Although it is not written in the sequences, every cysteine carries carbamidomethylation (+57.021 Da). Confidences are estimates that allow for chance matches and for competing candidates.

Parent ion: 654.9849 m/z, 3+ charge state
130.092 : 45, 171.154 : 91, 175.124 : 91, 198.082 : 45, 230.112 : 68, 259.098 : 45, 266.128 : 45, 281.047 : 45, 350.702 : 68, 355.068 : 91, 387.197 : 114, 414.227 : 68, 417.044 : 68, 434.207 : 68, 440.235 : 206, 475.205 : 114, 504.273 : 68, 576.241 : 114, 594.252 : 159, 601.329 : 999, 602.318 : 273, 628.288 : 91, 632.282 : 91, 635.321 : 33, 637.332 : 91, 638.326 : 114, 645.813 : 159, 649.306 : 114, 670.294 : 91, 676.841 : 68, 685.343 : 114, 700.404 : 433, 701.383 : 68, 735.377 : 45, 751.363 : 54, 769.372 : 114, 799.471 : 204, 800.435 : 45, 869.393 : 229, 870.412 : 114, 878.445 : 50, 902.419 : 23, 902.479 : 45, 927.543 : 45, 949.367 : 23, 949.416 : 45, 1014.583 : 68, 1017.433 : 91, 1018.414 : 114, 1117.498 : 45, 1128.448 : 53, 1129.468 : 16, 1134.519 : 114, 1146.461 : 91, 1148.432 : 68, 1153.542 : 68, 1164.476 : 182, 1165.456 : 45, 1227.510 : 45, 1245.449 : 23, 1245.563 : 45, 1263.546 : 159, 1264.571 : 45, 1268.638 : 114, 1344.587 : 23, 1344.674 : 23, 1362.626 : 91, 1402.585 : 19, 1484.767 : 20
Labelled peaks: y5 at 504.27, y6 at 601.33, y7 at 700.40, y7^2 at 350.70, y8 at 799.47, y9 at 927.54, y13^2 at 685.34, b3 at 230.11, b6 at 594.25, b11 at 1164.48, b12 at 1263.55, b13 at 1362.63, y4-H2O at 387.20, y13-NH3^2 at 676.84, b6-H2O at 576.24, b10-H2O at 1018.41, b11-H2O at 1146.46, b12-H2O at 1245.56, b13-H2O at 1344.59, p-NH3^3 at 649.31
Top candidate: AGTSYNPEESQVVPVNSGK - 0.90
Modifications: none
Molecular formula: C83H131N23O32
Calculated monoisotopic mass: 1961.9330 Da
Matched intensity: 47%
Cleavages seen: 7 of 18
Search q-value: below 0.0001
Measured neutral mass: 1961.933 Da
Order not shown by the fragments: A1-T3, S4-N6, P7-S10, V15-K19

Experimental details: Sample details: organism: Schwanniomyces etchellsii; strain: CECT 11406; material: yeast cells. The protein sample was treated with trypsin for digestion. Acquisition instrument: TripleTOF 6600+.